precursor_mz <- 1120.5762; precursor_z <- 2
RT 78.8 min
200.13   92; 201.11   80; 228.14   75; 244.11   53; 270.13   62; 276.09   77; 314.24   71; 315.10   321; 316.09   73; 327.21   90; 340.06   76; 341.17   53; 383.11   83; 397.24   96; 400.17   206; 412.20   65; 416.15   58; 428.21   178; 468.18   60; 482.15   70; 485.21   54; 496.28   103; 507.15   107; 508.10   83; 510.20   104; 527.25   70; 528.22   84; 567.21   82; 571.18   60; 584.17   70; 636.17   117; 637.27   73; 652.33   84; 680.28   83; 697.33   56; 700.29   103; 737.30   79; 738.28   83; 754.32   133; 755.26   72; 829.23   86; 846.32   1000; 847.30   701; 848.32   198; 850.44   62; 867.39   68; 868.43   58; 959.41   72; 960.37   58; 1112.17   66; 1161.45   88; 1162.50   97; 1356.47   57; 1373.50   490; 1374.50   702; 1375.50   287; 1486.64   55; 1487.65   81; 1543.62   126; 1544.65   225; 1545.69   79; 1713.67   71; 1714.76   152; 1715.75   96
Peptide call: AENIVGLGLPDTTIPIECQEK
Est. probability: 0.99
Calculated monoisotopic mass: 2239.1406 Da | Cleavages seen: 13 of 20 | Observed mass: 2239.138 Da | Order not fixed by the main ion series: A1-N3, P10-D11, P15-I16, C18-Q19, E20-K21
Identified fragments: 276.09 -> y2, 315.10 -> b3, 400.17 -> a4, 428.21 -> b4, 507.15 -> y4, 510.20 -> b5-NH3, 527.25 -> b5, 567.21 -> b6-NH3, 584.17 -> b6, 636.17 -> y5, 680.28 -> b7-NH3, 697.33 -> b7, 737.30 -> b8-NH3, 754.32 -> b8, 755.26 -> b8 13C, 829.23 -> y7-NH3 or y15^2+, 846.32 -> y7, 847.30 -> y7 13C, 850.44 -> b9-NH3, 867.39 -> b9, 959.41 -> y8, 1161.45 -> y10, 1162.50 -> b12-H2O, 1356.47 -> y12-NH3, 1373.50 -> y12, 1486.64 -> y13, 1543.62 -> y14, 1713.67 -> y16

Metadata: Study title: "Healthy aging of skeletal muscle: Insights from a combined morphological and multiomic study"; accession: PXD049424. Species of origin: Homo sapiens. The sample: material: skeletal muscle biopsy; clinical group: healthy (no neuromuscular disorder); extract: whole tissue protein lysate, tryptic digest. The proteins had been digested by trypsin. Spectra from Orbitrap Fusion Lumos, fragmentation method HCD. MS2 resolution: low (0.5 m/z tolerance).